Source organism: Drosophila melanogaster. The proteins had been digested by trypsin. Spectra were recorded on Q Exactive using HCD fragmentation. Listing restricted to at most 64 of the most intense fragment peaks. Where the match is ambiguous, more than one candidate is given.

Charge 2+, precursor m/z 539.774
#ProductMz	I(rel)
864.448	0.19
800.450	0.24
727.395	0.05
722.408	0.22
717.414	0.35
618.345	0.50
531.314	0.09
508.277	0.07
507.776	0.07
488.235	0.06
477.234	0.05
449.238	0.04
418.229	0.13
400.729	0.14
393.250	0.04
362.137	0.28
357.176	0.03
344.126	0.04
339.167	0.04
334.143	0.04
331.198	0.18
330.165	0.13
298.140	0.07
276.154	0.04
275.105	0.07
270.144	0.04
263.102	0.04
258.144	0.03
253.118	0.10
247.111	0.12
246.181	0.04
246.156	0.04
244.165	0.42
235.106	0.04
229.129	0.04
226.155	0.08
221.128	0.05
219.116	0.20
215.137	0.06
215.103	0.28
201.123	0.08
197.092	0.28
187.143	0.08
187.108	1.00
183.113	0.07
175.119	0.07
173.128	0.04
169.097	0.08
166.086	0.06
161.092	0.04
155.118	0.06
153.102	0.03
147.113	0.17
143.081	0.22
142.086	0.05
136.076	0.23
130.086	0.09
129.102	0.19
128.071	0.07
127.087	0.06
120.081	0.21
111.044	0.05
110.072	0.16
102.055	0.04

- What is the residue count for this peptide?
  It has 10 residues.

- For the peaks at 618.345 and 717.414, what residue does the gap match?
  The spacing of 99.069 matches valine (V), whose residue mass is 99.068.

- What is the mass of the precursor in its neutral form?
  Subtract 1.00728 from the m/z and multiply the result by 2: 1077.533 Da.

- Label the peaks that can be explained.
  147.113 y1 +K | 244.165 y2 +P | 331.198 y3 +S | 418.229 y4 +S | 531.314 y5 +L | 618.345 y6 +S | 717.414 y7 +V | 864.448 y8 +M(+15.99) | 215.103 b2 +DV | 362.137 b3 +M(+15.99) | 129.102 y1-H2O | 130.086 y1-NH3 | 226.155 y2-H2O | 800.450 y8-CH4SO | 197.092 b2-H2O | 298.140 b3-CH4SO | 344.126 b3-H2O | 187.108 a2 | 334.143 a3 | 507.776 p-CH4SO²⁺ | 173.128 int. SL-CO | 183.113 int. SL-H2O | 201.123 int. SL | 219.116 int. VM(+15.99)-CO | 247.111 int. VM(+15.99) | 508.277 p-CH4SO²⁺ isotope

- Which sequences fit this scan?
  DVM(+15.99)VSLSSPK
ID confidence: high, 99%
Competing matches: n/a

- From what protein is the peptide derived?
  Nuclear RNA export factor 2 (nxf2, Q9VV73), residues 450 to 459.

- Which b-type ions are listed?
  b2 and b3.